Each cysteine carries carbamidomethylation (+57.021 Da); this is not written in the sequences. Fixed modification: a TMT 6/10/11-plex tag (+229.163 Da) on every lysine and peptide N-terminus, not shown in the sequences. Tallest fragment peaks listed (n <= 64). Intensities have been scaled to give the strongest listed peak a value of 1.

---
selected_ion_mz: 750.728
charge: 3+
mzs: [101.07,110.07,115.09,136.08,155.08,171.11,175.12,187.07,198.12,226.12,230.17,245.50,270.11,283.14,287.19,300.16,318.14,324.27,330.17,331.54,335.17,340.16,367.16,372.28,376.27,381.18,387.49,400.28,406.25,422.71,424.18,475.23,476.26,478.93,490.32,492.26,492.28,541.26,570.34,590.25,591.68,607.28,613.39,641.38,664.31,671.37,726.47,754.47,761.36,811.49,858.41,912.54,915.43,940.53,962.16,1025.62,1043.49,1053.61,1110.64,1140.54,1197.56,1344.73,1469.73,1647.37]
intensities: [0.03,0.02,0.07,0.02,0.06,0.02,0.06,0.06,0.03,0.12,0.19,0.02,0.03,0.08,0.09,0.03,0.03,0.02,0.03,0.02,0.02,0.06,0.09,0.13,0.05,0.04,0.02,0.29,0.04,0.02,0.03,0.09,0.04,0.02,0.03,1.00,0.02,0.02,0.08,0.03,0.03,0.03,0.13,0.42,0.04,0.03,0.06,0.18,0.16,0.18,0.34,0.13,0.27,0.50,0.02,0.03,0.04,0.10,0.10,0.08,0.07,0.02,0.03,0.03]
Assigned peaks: 175.12 (y1 +R), 492.26 (y4 +P(+15.99)GF), 607.28 (y5 +D), 664.31 (y6 +G), 761.36 (y7 +P), 381.18 (y7++), 858.41 (y8 +P), 915.43 (y9 +G), 1043.49 (y10 +Q), 1140.54 (y11 +P), 1197.56 (y12 +G), 287.19 (b1 +G), 400.28 (b2 +L), 570.34 (b4 +P(+15.99)G), 641.38 (b5 +A), 754.47 (b6 +L), 811.49 (b7 +G), 940.53 (b8 +E), 1053.61 (b9 +I), 1110.64 (b10 +G), 475.23 (y4-NH3), 590.25 (y5-NH3), 372.28 (a2), 613.39 (a5), 726.47 (a6), 912.54 (a8), 1025.62 (a9), 155.08 (GP internal), 171.11 (LG internal), 187.07 (GE internal), 198.12 (PQ-CO internal), 226.12 (PQ internal), 270.11 (PGD internal), 283.14 (GPQ internal), 300.16 (LGE internal), 318.14 (P(+15.99)GF internal), 340.16 (GPQG internal), 367.16 (PPGD internal), 541.26 (P(+15.99)GALGE internal), 101.07 (immonium Q), 230.17 (tag ion)
Peptide: GLP(+15.99)GALGEIGPQGPPGDP(+15.99)GFR
Reliability: favoured

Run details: The biological material was derived from Mus musculus. Conditions of this sample: strain: C57BL/6J; genotype: wild type. Cleavage enzyme: trypsin. Which instrument? Orbitrap Fusion Lumos.